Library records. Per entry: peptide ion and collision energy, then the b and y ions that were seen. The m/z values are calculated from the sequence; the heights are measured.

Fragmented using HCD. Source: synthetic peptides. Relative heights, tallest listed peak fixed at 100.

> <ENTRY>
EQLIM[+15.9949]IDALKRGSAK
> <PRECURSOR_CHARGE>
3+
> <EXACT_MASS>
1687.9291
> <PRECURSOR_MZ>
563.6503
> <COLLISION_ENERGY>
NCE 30
|mz|rel_int|assignment|
|:---|:---|:---|
|147.1128|8|y1+|
|218.1499|2|y2+|
|258.1085|17|b2+|
|362.2034|1|y4+|
|371.1925|4|b3+|
|415.7640|9|y8++|
|473.2774|14|y9++|
|518.3045|2|y5+|
|529.8195|30|y10++|
|603.3372|100|y11++|
|646.3995|3|y6+|
|659.8792|66|y12++|
|716.4213|55|y13++|
|759.4835|2|y7+|
|780.4505|1|y14++|
|830.5207|4|y8+|
|945.5476|4|y9+|
|1058.6317|3|y10+|
END

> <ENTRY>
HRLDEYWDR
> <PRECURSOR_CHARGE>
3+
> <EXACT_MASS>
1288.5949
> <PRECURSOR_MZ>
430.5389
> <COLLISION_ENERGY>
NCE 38
|mz|rel_int|assignment|
|:---|:---|:---|
|147.5873|18|b2++|
|175.1190|76|y1+|
|204.1293|4|b3++|
|261.6428|100|b4++|
|290.1459|32|y2+|
|294.1673|20|b2+|
|326.1641|15|b5++|
|407.2514|3|b3+|
|407.6957|2|b6++|
|476.2252|66|y3+|
|522.2783|54|b4+|
|576.7753|7|y8++|
|639.2885|22|y4+|
|651.3209|30|b5+|
|768.3311|8|y5+|
|814.3842|5|b6+|
|883.3581|2|y6+|
|996.4421|3|y7+|
END

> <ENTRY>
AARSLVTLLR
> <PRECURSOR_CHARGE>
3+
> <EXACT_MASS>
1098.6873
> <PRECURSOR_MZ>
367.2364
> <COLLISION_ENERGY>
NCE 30
|mz|rel_int|assignment|
|:---|:---|:---|
|175.1190|25|y1+|
|201.1472|1|y3++|
|250.1530|2|b5++|
|251.6710|2|y4++|
|288.2030|41|y2+|
|299.1826|6|b3+|
|350.2110|3|b7++|
|386.2146|17|b4+|
|401.2871|37|y3+|
|479.3138|2|y8++|
|499.2987|78|b5+|
|502.3347|100|y4+|
|514.8324|5|y9++|
|598.3671|18|b6+|
|601.4032|8|y5+|
|699.4148|4|b7+|
END

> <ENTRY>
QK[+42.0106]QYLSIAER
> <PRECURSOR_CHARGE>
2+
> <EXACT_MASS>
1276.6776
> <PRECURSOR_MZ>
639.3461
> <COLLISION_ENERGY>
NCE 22
|mz|rel_int|assignment|
|:---|:---|:---|
|175.1190|11|y1+|
|299.1714|29|b2+|
|304.1616|12|y2+|
|375.1987|42|y3+|
|427.2299|8|b3+|
|488.2827|22|y4+|
|490.2640|11|y8++|
|575.3148|100|y5+|
|590.2933|3|b4+|
|688.3988|42|y6+|
|703.3774|5|b5+|
|851.4622|51|y7+|
|979.5208|61|y8+|
END